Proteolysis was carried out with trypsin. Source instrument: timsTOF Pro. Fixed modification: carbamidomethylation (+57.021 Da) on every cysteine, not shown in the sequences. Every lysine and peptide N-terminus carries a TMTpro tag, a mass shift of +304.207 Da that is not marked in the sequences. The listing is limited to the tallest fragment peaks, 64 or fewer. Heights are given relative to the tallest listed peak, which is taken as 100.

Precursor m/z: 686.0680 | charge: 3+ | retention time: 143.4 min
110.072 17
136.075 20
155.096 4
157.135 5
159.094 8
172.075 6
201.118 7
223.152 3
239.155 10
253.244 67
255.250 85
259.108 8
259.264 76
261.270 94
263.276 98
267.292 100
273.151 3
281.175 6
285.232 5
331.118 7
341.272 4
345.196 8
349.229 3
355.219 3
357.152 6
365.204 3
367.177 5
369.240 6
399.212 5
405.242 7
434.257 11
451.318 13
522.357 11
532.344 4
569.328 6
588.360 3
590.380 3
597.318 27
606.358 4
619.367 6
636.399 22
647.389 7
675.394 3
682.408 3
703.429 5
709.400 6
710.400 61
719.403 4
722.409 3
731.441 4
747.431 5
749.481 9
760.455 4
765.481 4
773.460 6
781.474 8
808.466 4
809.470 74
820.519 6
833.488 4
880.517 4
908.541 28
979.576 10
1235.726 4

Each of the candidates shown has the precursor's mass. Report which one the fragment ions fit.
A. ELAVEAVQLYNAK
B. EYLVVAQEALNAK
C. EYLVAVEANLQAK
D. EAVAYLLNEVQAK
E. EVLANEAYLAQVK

B, i.e. EYLVVAQEALNAK.

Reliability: 0.99
Peak identities: 451.318 = y1, 522.357 = y2, 636.399 = y3, 749.481 = y4, 820.519 = y5, 434.257 = b1, 597.318 = b2, 710.400 = b3, 809.470 = b4, 908.541 = b5, 979.576 = b6, 619.367 = y3-NH3, 569.328 = a2, 682.408 = a3, 781.474 = a4, 136.075 = immonium Y